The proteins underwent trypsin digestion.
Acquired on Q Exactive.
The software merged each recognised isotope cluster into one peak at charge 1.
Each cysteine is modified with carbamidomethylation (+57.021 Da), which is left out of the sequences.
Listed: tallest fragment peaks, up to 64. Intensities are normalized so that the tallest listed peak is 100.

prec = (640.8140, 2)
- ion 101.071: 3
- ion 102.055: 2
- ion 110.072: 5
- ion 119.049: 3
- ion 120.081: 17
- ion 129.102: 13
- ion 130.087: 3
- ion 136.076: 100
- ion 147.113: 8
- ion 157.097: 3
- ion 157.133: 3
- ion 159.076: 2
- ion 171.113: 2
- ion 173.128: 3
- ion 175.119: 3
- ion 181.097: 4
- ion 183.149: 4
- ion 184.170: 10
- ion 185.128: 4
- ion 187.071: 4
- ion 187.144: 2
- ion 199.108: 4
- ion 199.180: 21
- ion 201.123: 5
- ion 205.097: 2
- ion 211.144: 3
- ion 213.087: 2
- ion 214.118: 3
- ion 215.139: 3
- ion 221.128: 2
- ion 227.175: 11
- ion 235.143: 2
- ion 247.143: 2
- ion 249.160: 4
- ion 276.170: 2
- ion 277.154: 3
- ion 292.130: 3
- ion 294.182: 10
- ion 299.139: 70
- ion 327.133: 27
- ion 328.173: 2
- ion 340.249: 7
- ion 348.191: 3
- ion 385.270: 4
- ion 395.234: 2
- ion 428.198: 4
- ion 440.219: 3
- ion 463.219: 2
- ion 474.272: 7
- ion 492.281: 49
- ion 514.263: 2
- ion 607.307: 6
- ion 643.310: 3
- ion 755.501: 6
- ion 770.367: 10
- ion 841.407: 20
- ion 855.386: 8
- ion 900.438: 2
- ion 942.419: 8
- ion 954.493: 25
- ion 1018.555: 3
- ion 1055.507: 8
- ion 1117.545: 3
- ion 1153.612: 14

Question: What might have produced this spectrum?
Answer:
1. YYLAYDPTFK - confident, 99%

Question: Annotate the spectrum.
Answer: 120.081 [imm. F]; 129.102 [y1-H2O+]; 130.087 [y1-NH3+]; 136.076 [imm. Y]; 147.113 [y1+]; 157.133 [internal-LA-CO]; 171.113 [internal-PT-CO]; 181.097 [internal-PT-H2O]; 185.128 [internal-LA]; 199.108 [internal-PT]; 213.087 [internal-DP]; 276.170 [y2-H2O+]; 277.154 [y2-NH3+]; 294.182 [y2+]; 299.139 [a2+]; 327.133 [b2+]; 348.191 [internal-YLA]; 440.219 [b3+]; 463.219 [internal-LAYD]; 474.272 [y4-H2O+]; 492.281 [y4+]; 607.307 [y5+]; 770.367 [y6+]; 841.407 [y7+]; 954.493 [y8+]; 1117.545 [y9+]

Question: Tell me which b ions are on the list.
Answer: b2 and b3.

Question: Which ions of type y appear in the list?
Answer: y1, y2, y4, y5, y6, y7, y8 and y9.

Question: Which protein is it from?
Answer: Serpin peptidase inhibitor, clade A (Alpha-1 antiproteinase, antitrypsin), member 10a precursor (serpina10a, A4IG87), residues 224 to 233.